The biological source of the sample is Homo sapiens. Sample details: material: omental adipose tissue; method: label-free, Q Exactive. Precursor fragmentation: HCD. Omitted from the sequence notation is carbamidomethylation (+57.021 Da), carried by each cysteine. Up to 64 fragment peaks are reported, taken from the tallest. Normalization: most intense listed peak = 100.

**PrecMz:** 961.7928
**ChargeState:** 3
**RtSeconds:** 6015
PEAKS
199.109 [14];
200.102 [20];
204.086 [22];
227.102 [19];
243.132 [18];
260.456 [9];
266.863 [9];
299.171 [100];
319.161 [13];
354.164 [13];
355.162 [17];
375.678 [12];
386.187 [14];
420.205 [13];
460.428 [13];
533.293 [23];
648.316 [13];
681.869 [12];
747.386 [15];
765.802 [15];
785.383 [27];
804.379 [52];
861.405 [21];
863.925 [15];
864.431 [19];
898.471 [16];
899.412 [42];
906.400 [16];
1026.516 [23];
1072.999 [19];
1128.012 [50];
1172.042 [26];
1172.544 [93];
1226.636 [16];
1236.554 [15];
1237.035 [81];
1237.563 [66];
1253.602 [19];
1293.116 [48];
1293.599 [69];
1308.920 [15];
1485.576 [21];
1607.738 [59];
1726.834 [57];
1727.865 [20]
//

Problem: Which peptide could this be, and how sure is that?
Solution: VAQLEAQCQEPCKDTVQIHDITGKD
Chance of being right: 0.99

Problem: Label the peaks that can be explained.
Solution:
ion	m/z
b3	299.171
b11-NH3	1237.563
y15	1726.834
y19-NH3++	1128.012
y22++	1293.116
y7	785.383
y20++	1172.042
y5	533.293
y9	1026.516
AQ internal	200.102
y15++ iso1	864.431
EP internal	227.102
LE internal	243.132
QEP internal	355.162
y8	898.471
y11	1226.636
y21++	1236.554
y15++	863.925
EP-CO internal	199.109
PCK internal	386.187
y3	319.161
y6	648.316
y4	420.205